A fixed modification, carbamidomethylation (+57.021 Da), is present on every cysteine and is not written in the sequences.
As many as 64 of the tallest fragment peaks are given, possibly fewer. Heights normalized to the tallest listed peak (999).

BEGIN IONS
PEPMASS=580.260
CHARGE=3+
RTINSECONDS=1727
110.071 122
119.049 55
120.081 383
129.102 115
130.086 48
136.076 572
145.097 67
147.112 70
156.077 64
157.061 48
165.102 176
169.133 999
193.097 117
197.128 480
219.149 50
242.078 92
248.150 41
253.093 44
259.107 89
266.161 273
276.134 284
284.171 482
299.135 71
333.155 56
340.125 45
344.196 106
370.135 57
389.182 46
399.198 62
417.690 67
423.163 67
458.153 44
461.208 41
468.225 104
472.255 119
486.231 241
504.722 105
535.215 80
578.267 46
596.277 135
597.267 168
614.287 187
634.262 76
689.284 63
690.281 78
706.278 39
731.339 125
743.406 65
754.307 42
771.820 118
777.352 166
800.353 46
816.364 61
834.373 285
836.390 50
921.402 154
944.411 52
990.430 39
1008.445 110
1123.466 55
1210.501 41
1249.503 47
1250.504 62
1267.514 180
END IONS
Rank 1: PVFQGSDSSGYQSDHK [99%]
Modified residues: none
Molecular formula: C74H107N21O28
Theoretical neutral mass: 1737.7594 Da
Intensity explained: 84%
Bond coverage: 14 of 15
Fragment annotation: [(169.133, "a2"), (136.076, "immonium Y"), (284.171, "y2"), (197.128, "b2"), (120.081, "immonium F"), (834.373, "y7"), (276.134, "int(FQ)"), (266.161, "y2-H2O"), (486.231, "y4"), (614.287, "y5"), (1267.514, "y12"), (597.267, "y5-NH3"), (777.352, "y6"), (921.402, "y8"), (596.277, "y5-H2O"), (731.339, "b7"), (110.071, "immonium H"), (472.255, "b4"), (771.820, "y14 2+"), (129.102, "y1-H2O"), (1008.445, "y9"), (344.196, "b3"), (504.722, "y9 2+"), (468.225, "y4-H2O"), (634.262, "y12 2+"), (299.135, "y5-NH3 2+"), (147.112, "y1"), (417.690, "y7 2+"), (689.284, "y13-H2O 2+"), (399.198, "y3"), (1250.504, "y12-NH3"), (816.364, "y7-H2O"), (333.155, "int(FQG)"), (1123.466, "y10"), (944.411, "b10-H2O"), (130.086, "y1-NH3"), (1249.503, "y12-H2O"), (389.182, "y6 2+"), (800.353, "b8-H2O"), (340.125, "int(SDH)"), (253.093, "int(DH)"), (1210.501, "y11"), (461.208, "y8 2+"), (990.430, "y9-H2O")]

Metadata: Source species: Homo sapiens. Which fragmentation method? HCD.